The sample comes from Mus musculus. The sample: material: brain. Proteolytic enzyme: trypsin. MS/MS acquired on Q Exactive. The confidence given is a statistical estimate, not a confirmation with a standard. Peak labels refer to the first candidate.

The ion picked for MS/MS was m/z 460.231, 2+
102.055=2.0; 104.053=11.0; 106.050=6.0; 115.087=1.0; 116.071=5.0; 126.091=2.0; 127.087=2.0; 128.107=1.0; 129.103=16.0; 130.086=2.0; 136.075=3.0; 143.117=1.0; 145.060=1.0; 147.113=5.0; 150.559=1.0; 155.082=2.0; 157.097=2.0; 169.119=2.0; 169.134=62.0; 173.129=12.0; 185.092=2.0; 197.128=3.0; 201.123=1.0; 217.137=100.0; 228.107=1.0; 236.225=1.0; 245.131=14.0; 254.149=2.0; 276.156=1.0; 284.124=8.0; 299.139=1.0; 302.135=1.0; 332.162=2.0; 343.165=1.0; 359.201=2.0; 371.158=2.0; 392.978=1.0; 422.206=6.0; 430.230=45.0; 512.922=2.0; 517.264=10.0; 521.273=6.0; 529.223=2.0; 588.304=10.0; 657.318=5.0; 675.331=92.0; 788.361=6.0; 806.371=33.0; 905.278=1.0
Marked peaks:
- imm. E, 102.055
- imm. M, 104.053
- int. PG-CO, 127.087
- y1-H2O, 129.103
- y1-NH3, 130.086
- y1, 147.113
- int. PG, 155.082
- int. SP-CO, 157.097
- int. SP, 185.092
- a2, 217.137
- b2, 245.131
- y2, 276.156
- int. PGE, 284.124
- b3, 332.162
- int. SPGE, 371.158
- y4, 430.230
- y5, 517.264
- y6, 588.304
- y7-H2O, 657.318
- y7, 675.331
- y8-H2O, 788.361
- y8, 806.371
Best match: IMSASPGEK, probability 0.55; or LMSASPGEK, probability 0.45
Leucine and isoleucine cannot be told apart here.
Observed mass: 918.447 Da